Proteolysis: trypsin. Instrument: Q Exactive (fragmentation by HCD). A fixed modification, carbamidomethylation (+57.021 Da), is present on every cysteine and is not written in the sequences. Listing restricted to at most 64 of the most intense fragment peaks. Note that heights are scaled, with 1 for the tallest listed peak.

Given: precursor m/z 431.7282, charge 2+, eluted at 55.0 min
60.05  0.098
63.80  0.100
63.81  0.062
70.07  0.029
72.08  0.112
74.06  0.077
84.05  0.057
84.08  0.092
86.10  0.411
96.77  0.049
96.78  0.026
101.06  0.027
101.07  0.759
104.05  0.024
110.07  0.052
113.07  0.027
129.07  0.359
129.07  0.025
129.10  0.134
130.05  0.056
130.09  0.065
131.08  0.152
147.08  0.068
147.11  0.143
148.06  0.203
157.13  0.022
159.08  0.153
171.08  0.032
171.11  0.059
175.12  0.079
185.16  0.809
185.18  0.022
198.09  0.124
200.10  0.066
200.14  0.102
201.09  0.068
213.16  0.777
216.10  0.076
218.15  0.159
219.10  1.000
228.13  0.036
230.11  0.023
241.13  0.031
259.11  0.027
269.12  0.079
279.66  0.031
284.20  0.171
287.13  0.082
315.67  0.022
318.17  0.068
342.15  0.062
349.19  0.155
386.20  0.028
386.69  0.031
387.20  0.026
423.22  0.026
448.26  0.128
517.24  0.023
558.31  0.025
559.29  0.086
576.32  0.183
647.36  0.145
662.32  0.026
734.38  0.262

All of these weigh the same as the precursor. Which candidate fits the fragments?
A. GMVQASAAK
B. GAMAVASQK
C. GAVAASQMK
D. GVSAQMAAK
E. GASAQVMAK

Result: E, GASAQVMAK.

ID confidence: 99%
Fragment ions:
147.11 y_1
218.15 y_2
349.19 y_3
448.26 y_4
576.32 y_5
647.36 y_6
734.38 y_7
129.07 b_2
216.10 b_3
287.13 b_4
129.10 y_1-H2O
130.09 y_1-NH3
200.14 y_2-H2O
559.29 y_5-NH3
315.67 y_6-NH3 2+
198.09 b_3-H2O
269.12 b_4-H2O
101.07 a_2
230.11 ASA internal
386.20 SAQV internal
60.05 imm(S)
72.08 imm(V)
84.05 imm(Q-NH3)
84.08 imm(K-NH3)
104.05 imm(M)